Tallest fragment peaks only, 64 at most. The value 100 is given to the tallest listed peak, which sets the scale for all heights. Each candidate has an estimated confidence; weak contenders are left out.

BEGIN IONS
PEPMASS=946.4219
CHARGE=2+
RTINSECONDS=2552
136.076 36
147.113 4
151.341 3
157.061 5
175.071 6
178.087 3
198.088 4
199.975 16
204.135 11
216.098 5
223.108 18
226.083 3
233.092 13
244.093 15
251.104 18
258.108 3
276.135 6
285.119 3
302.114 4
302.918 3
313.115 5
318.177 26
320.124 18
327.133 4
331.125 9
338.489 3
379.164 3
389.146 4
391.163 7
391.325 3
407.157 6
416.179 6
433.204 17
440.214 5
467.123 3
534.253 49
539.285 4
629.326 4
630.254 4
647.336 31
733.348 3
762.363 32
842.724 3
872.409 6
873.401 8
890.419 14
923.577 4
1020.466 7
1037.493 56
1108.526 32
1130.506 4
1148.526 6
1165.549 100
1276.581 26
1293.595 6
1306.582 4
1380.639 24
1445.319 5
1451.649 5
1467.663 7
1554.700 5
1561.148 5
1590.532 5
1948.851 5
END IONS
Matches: {"YSSSSSQGAFQDLTDNGK": "very high"}
Formula: C78H118N22O33; Monoisotopic mass: 1890.8232 Da; Precursor mass error: +3.2 ppm; Intensity explained: 84%; Cleavages seen: 15 of 17; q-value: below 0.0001; From protein: Exo-alpha-sialidase (TPHV1_130023, A0A0B7GVJ6); Precursor neutral mass: 1890.829 Da
Ions assigned:
147.113: y1
204.135: y2
318.177: y3
433.204: y4
534.253: y5
647.336: y6
762.363: y7
890.419: y8
1037.493: y9
1108.526: y10
1165.549: y11
1380.639: y13
1467.663: y14
1554.700: y15
251.104: b2
416.179: y4-17
629.326: y6-18
872.409: y8-18
873.401: y8-17
1020.466: y9-17
1148.526: y11-17
1276.581: y12-17
233.092: b2-18
320.124: b3-18
407.157: b4-18
223.108: a2
157.061: int SS-18
175.071: int SS
198.088: int SQ-18
216.098: int SQ
244.093: int QD
276.135: int FQ
313.115: int TDN-18
331.125: int TDN
391.163: int FQD
136.076: imm(Y)

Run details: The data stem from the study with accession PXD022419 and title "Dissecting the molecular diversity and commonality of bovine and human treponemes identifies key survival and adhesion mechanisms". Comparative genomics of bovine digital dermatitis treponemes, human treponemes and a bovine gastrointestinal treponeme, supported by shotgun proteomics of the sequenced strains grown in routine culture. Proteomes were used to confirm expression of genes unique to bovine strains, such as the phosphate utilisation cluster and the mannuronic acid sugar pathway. Sample details: organism: Treponema phagedenis; material: cell pellet. Proteolysis was carried out with trypsin. Instrument: Q Exactive.